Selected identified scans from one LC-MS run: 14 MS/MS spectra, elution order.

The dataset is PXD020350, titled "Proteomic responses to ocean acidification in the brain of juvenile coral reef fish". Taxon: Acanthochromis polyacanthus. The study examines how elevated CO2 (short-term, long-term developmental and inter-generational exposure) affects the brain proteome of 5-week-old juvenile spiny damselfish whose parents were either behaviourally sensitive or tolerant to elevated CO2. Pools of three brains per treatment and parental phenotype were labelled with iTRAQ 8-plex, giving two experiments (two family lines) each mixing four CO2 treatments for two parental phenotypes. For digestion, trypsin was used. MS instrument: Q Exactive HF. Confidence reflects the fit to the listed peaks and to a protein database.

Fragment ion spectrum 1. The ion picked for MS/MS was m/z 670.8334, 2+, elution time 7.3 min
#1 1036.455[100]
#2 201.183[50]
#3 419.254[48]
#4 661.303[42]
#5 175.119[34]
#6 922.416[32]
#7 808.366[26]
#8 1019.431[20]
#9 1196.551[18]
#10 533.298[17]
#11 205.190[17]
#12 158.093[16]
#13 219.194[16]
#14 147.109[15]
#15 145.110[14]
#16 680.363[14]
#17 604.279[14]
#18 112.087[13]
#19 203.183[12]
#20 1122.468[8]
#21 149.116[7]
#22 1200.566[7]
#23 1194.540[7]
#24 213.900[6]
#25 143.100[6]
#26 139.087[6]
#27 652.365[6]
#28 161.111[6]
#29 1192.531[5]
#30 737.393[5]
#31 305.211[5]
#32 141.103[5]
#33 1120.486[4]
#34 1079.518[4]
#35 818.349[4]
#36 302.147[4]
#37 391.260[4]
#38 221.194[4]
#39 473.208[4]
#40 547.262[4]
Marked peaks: {"b1": 419.25, "y9": 661.30, "y1": 175.12, "y11": 922.42, "y10": 808.37, "b2": 533.30, "y1-NH3": 158.09, "b3": 680.36, "y8": 604.28, "immonium R-NH3": 112.09, "a3": 652.37, "b4": 737.39, "tag ion": 305.21, "b10": 1079.52, "y3-NH3": 302.15, "a1": 391.26, "y6-NH3": 473.21, "y7": 547.26}
Possible peptides:
1. (+304.21)-NNFGGGGGGGSR | 99%
Calculated monoisotopic mass: 1339.6536 Da
Matched intensity: 47%
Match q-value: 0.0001
Measured neutral mass: 1339.652 Da

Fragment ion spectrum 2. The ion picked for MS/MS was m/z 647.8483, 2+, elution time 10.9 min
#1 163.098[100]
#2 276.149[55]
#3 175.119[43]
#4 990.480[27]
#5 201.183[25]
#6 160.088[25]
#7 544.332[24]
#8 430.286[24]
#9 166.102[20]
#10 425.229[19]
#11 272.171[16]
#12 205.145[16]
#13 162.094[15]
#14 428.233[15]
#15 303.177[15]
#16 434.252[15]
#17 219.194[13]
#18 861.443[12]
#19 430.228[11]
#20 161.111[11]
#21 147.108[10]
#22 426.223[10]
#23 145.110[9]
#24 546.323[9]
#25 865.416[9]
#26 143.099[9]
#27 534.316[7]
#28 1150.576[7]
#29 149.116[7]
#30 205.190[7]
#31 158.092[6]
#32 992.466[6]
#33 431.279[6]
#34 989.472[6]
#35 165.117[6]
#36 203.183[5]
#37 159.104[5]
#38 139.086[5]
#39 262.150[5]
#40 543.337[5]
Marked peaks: {"y1": 175.12, "b7-NH3": 990.48, "b1": 434.25, "y8": 861.44, "b5": 865.42, "y1-NH3": 158.09, "b7-H2O": 989.47}
Possible peptides:
1. (+304.21)-ETNTDAALR | 90%
Calculated monoisotopic mass: 1293.6831 Da
Matched intensity: 18%
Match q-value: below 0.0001
Measured neutral mass: 1293.682 Da

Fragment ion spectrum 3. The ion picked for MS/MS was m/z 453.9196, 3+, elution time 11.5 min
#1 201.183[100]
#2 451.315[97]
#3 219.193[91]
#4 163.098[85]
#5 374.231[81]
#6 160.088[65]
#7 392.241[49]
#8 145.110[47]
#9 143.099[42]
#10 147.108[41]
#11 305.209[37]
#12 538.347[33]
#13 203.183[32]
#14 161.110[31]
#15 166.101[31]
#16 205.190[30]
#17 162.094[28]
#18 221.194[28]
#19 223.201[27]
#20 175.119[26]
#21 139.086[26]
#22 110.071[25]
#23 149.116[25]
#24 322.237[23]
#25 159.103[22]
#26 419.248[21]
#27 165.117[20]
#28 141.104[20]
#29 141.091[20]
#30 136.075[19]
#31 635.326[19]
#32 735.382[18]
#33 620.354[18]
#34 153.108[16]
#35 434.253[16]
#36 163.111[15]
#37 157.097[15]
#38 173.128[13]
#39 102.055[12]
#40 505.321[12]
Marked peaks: {"y1": 451.32, "b1": 392.24, "tag ion": 305.21, "y2": 538.35, "b4": 735.38, "b3": 620.35, "b2": 505.32}
Possible peptides:
1. (+304.21)-SLDDSSK(+304.21) | 90%
Calculated monoisotopic mass: 1358.7503 Da
Matched intensity: 19%
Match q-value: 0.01
Measured neutral mass: 1358.737 Da

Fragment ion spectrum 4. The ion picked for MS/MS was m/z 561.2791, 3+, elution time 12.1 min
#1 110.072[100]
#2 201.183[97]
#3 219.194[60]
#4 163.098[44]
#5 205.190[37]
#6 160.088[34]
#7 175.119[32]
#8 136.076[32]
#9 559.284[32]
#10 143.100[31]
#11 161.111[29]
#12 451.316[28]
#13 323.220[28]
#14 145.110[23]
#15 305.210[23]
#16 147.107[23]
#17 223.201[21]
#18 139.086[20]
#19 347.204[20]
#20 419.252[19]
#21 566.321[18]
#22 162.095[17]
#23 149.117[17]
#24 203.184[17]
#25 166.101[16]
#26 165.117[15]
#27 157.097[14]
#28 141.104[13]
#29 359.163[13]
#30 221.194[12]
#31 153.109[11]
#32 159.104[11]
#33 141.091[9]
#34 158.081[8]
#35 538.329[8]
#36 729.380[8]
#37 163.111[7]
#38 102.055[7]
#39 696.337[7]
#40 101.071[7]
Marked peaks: {"immonium H": 110.07, "y1": 175.12, "immonium Y": 136.08, "y5": 559.28, "tag ion": 305.21, "y3": 347.20, "b1": 419.25, "b2": 566.32, "a2": 538.33, "b3": 729.38, "immonium E": 102.06, "y6": 696.34, "immonium Q": 101.07}
Possible peptides:
1. (+304.21)-NFYQEHPDATR | 99%
Calculated monoisotopic mass: 1680.8163 Da
Matched intensity: 32%
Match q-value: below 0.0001
Measured neutral mass: 1680.815 Da

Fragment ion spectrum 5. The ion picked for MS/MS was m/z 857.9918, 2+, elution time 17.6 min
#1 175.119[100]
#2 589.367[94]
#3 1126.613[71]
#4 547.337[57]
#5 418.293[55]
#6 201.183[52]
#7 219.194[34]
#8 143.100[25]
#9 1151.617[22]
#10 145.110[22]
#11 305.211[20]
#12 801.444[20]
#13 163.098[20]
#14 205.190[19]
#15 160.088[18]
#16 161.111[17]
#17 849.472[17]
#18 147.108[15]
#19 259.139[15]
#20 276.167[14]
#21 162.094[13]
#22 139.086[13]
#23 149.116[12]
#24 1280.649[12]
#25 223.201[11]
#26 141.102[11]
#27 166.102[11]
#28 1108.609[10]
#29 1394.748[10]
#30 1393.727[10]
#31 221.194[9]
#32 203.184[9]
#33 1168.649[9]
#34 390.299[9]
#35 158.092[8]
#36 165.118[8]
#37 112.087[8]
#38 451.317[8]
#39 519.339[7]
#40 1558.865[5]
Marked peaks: {"y1": 175.12, "y5": 589.37, "b7": 1126.61, "b2": 547.34, "b1": 418.29, "y10-NH3": 1151.62, "tag ion": 305.21, "y7": 801.44, "parent-NH3++": 849.47, "y2-NH3": 259.14, "y2": 276.17, "y11-NH3": 1280.65, "b7-H2O": 1108.61, "y10": 1168.65, "a1": 390.30, "y1-NH3": 158.09, "immonium R-NH3": 112.09, "a2": 519.34}
Possible peptides:
1. (+304.21)-IEPNRPDITVTR | 99%
Calculated monoisotopic mass: 1713.9680 Da
Matched intensity: 61%
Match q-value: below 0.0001
Measured neutral mass: 1713.969 Da

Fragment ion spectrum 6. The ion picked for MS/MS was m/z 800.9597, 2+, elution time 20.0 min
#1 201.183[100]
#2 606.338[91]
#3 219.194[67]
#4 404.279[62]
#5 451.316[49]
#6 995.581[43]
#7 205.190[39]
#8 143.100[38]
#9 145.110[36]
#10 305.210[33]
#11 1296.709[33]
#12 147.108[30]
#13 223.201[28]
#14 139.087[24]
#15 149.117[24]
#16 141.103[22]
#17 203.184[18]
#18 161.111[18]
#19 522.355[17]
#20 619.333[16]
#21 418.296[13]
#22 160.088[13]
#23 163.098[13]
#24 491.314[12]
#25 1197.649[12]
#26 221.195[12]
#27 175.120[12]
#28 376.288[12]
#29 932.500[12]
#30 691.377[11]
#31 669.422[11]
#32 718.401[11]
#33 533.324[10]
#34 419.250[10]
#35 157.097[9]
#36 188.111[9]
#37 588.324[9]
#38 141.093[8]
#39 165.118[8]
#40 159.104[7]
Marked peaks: {"b3": 606.34, "b1": 404.28, "y1": 451.32, "y6": 995.58, "tag ion": 305.21, "y2": 522.36, "b2": 491.31, "y8": 1197.65, "a1": 376.29, "b6": 932.50, "y3": 669.42, "b3-H2O": 588.32}
Possible peptides:
1. (+304.21)-VSDPTQFAK(+304.21) | 99%
Calculated monoisotopic mass: 1599.9082 Da
Matched intensity: 36%
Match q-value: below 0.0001
Measured neutral mass: 1599.905 Da

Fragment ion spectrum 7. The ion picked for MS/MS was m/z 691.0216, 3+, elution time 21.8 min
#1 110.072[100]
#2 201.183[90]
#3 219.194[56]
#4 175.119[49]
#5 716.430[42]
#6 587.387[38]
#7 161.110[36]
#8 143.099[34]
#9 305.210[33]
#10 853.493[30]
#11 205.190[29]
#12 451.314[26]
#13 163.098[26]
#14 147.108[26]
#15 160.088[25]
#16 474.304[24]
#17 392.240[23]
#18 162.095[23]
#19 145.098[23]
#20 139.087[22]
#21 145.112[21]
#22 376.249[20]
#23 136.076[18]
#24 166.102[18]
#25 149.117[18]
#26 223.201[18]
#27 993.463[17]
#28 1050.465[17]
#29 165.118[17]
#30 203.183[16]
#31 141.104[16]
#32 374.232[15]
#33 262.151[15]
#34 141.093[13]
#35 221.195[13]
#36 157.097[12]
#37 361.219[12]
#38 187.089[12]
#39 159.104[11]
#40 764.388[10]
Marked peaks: {"immonium H": 110.07, "y1": 175.12, "y6": 716.43, "y5": 587.39, "tag ion": 305.21, "y7": 853.49, "y4": 474.30, "b1": 392.24, "b7": 993.46, "y2": 262.15, "y3": 361.22, "b4": 764.39}
Possible peptides:
1. (+304.21)-SWGEGGDGPAHEIIVSR | 99%
Calculated monoisotopic mass: 2070.0437 Da
Matched intensity: 37%
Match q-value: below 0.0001
Measured neutral mass: 2070.043 Da

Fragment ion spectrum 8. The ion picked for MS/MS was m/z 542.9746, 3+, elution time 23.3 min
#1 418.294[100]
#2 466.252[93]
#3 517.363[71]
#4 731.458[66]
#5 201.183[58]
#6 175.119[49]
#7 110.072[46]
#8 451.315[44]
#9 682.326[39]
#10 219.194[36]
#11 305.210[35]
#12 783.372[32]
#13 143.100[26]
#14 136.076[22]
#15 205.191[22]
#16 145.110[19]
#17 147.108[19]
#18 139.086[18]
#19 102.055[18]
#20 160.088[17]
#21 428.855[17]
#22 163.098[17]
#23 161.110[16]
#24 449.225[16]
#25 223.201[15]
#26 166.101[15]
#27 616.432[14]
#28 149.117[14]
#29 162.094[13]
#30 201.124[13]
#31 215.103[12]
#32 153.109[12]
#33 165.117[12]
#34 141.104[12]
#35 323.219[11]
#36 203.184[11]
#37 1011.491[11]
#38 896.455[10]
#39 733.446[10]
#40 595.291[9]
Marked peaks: {"b1": 418.29, "y4": 466.25, "b2": 517.36, "b4": 731.46, "y1": 175.12, "immonium H": 110.07, "y6": 682.33, "tag ion": 305.21, "y7": 783.37, "immonium E": 102.06, "y4-NH3": 449.23, "b3": 616.43, "VD internal": 215.10, "y9": 1011.49, "y8": 896.46, "y5": 595.29}
Possible peptides:
1. (+304.21)-LVVDLTSEPGHR | 99%
Calculated monoisotopic mass: 1625.9044 Da
Matched intensity: 57%
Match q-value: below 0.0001
Measured neutral mass: 1625.902 Da

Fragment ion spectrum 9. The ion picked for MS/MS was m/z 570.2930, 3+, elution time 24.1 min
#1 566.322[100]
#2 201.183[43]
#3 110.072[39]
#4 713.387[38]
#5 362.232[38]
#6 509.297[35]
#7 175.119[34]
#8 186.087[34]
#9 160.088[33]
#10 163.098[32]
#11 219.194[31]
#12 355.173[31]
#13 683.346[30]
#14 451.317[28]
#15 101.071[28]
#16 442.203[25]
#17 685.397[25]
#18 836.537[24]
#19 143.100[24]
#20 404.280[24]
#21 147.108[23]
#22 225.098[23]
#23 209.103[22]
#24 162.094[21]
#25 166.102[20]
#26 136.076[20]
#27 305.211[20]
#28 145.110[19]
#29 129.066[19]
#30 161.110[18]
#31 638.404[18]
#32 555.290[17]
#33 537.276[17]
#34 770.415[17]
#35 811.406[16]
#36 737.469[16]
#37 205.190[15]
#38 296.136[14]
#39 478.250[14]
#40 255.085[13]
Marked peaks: {"b3": 566.32, "immonium H": 110.07, "b4": 713.39, "b1": 362.23, "b2": 509.30, "GAG internal": 186.09, "y3": 355.17, "y7": 683.35, "immonium Q": 101.07, "y4": 442.20, "a4": 685.40, "tag ion": 305.21, "y1-H2O": 129.07, "y5": 555.29, "y5-H2O": 537.28, "b5": 770.42, "y9": 811.41, "SHA internal": 296.14}
Possible peptides:
1. (+304.21)-GFGFGQGAGALSHAQ | 99%
Calculated monoisotopic mass: 1707.8636 Da
Matched intensity: 51%
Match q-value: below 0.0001
Measured neutral mass: 1707.857 Da

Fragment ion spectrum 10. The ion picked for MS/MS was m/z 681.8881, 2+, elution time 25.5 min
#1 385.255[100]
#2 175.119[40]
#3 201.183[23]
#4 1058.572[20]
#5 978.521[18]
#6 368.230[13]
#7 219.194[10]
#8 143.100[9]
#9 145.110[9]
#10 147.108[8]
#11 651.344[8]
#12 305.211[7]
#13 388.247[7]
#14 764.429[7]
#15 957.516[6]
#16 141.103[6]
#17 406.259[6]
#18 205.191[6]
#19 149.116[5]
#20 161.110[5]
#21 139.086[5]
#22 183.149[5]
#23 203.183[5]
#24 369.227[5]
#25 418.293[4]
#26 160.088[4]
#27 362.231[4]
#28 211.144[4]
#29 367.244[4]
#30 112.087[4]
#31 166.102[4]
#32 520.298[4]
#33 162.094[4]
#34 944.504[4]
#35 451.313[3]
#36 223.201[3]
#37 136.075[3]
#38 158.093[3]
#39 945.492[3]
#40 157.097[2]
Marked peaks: {"y3": 385.26, "y1": 175.12, "b7": 978.52, "y3-NH3": 368.23, "b4": 651.34, "tag ion": 305.21, "b5": 764.43, "y9": 957.52, "b1": 406.26, "PL-CO internal": 183.15, "PL internal": 211.14, "y3-H2O": 367.24, "immonium R-NH3": 112.09, "b3": 520.30, "y1-NH3": 158.09}
Possible peptides:
1. (+304.21)-TGGMIVDPLR | 99%
Calculated monoisotopic mass: 1361.7644 Da
Matched intensity: 59%
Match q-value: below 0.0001
Measured neutral mass: 1361.762 Da

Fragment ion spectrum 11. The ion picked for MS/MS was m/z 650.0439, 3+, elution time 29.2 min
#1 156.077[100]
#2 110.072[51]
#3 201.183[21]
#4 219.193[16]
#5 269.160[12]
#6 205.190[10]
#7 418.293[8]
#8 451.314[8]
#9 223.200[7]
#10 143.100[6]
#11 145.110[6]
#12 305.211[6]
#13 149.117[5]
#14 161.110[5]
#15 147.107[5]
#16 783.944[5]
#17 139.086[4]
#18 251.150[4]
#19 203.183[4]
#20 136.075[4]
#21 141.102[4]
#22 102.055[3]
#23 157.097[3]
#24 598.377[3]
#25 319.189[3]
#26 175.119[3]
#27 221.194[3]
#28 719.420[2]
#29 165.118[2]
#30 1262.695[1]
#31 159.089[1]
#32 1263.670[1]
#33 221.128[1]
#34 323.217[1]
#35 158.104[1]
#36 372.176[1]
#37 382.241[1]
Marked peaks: {"y1": 156.08, "immonium H": 110.07, "y2": 269.16, "b1": 418.29, "tag ion": 305.21, "b8++": 783.94, "y2-H2O": 251.15, "immonium E": 102.06, "b7++": 719.42, "ELE internal": 372.18, "y3": 382.24}
Possible peptides:
1. (+304.21)-LK(+304.21)ESELEELLH | 99%
Calculated monoisotopic mass: 1947.1138 Da
Matched intensity: 60%
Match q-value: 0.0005
Measured neutral mass: 1947.110 Da

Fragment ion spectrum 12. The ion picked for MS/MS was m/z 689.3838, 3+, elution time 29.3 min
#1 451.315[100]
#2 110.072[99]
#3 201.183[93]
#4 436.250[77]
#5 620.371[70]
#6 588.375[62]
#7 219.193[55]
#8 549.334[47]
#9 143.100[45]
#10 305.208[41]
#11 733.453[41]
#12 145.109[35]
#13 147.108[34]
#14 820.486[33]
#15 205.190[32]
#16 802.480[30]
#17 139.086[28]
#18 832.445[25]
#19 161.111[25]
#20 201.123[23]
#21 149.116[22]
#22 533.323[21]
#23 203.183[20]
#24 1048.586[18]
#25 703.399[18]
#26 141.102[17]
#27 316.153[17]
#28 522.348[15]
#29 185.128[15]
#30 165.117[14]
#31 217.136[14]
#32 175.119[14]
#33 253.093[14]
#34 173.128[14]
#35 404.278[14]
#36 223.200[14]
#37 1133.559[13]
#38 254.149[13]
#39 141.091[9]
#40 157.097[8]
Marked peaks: {"y1": 451.32, "immonium H": 110.07, "b1": 436.25, "b3": 620.37, "y2": 588.38, "b2": 549.33, "tag ion": 305.21, "b4": 733.45, "b5": 820.49, "b5-H2O": 802.48, "y4": 832.45, "LS internal": 201.12, "b7": 1048.59, "y3": 703.40, "IA internal": 185.13, "DH internal": 253.09, "LS-CO internal": 173.13, "y7": 1133.56}
Possible peptides:
1. (+304.21)-MIALSIDSVEDHK(+304.21) | 99%
Calculated monoisotopic mass: 2065.1339 Da
Matched intensity: 57%
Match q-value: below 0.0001
Measured neutral mass: 2065.130 Da

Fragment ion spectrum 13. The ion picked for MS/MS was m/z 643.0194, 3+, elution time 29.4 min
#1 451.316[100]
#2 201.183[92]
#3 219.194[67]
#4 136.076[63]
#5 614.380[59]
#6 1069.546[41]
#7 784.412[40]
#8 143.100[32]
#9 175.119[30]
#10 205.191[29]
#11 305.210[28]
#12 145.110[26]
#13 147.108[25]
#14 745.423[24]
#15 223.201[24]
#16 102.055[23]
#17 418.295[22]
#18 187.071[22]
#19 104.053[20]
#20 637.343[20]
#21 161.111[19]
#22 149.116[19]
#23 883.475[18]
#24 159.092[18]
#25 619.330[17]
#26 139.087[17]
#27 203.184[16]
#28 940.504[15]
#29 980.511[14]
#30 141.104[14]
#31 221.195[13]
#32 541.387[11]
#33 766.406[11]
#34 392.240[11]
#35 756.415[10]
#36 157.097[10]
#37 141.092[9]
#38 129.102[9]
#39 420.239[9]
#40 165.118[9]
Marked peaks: {"y1": 451.32, "immonium Y": 136.08, "y2": 614.38, "b8": 1069.55, "b5": 784.41, "tag ion": 305.21, "y3": 745.42, "immonium E": 102.06, "GE internal": 187.07, "immonium M": 104.05, "b4": 637.34, "b6": 883.48, "b4-H2O": 619.33, "b7": 940.50, "b5-H2O": 766.41, "b1": 392.24, "a5": 756.42, "VG internal": 157.10, "VG-CO internal": 129.10}
Possible peptides:
1. (+304.21)-STGSFVGELMYK(+304.21) | 99%
Calculated monoisotopic mass: 1926.0382 Da
Matched intensity: 51%
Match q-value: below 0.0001
Measured neutral mass: 1926.036 Da

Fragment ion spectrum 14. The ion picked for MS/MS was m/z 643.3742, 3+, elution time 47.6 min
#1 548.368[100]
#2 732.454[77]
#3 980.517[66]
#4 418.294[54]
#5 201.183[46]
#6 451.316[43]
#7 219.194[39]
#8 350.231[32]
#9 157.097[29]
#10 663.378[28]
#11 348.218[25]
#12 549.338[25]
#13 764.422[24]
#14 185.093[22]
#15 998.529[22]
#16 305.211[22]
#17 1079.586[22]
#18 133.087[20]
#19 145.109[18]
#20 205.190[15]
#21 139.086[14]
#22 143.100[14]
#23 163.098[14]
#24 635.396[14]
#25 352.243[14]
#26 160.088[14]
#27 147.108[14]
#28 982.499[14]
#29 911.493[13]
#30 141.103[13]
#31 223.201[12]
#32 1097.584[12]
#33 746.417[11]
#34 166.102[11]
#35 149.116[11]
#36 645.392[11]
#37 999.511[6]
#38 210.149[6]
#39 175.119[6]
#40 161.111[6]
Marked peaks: {"y2": 548.37, "y4": 732.45, "b6-H2O": 980.52, "b1": 418.29, "y1": 451.32, "PS-CO internal": 157.10, "b3": 663.38, "b2": 549.34, "b4": 764.42, "PS internal": 185.09, "b6": 998.53, "tag ion": 305.21, "b7-H2O": 1079.59, "y3": 635.40, "b5": 911.49, "b7": 1097.58, "b4-H2O": 746.42}
Possible peptides:
1. (+304.21)-IMNTFSVVPSPK(+304.21) | 99%
Calculated monoisotopic mass: 1927.1062 Da
Matched intensity: 61%
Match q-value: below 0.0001
Measured neutral mass: 1927.101 Da